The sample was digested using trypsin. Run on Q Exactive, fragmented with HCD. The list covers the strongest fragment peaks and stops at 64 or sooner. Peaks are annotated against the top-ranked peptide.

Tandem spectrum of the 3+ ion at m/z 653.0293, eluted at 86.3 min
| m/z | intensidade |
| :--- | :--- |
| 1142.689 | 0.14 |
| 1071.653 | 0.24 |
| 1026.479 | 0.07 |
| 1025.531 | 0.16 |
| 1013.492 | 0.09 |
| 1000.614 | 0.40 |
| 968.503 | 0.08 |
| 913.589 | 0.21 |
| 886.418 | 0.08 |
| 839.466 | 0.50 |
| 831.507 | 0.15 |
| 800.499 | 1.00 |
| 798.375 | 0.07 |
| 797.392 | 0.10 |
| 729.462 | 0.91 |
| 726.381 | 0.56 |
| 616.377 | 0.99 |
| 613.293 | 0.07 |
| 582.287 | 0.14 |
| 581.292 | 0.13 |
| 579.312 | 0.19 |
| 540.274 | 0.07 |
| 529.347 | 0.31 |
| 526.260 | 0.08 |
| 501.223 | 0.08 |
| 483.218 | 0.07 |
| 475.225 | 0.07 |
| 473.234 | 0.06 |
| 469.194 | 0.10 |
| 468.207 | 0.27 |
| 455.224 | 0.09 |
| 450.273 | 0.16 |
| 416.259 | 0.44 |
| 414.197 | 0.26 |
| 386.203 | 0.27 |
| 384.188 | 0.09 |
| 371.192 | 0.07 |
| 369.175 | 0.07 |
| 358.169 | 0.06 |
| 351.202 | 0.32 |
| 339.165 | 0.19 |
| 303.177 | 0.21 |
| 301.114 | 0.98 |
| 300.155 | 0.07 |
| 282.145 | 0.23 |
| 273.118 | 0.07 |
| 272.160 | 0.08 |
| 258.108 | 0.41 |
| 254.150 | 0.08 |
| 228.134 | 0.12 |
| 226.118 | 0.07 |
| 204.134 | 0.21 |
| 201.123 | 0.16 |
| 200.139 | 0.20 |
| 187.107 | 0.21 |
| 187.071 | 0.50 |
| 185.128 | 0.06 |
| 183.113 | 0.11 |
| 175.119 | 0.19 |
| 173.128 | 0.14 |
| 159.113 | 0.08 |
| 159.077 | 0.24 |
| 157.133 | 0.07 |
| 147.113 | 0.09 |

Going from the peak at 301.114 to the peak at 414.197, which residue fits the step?
That is a gap of 113.083, so it matches leucine or isoleucine (L/I) (residue mass 113.084).

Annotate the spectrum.
175.119 = y1 +R; 303.177 = y2 +Q; 416.259 = y3 +L; 529.347 = y4 +L; 616.377 = y5 +S; 729.462 = y6 +I; 800.499 = y7 +A; 913.589 = y8 +L; 1000.614 = y9 +S; 1071.653 = y10 +A; 1142.689 = y11 +A; 187.071 = b2 +DA; 301.114 = b3 +N; 414.197 = b4 +I; 886.418 = b10; 483.218 = b5-18; 582.287 = b6-18; 1026.479 = b12-18; 159.077 = a2; 273.118 = a3; 386.203 = a4; 157.133 = int LA-28; 159.113 = int SV-28; 173.128 = int IS-28; 183.113 = int IS-18; 185.128 = int LA; 187.107 = int SV; 200.139 = int NI-28; 201.123 = int IS; 228.134 = int NI; 254.150 = int ASL-18; 272.160 = int ASL

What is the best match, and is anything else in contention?
DANISVGSAAASLAISLLQR (0.99)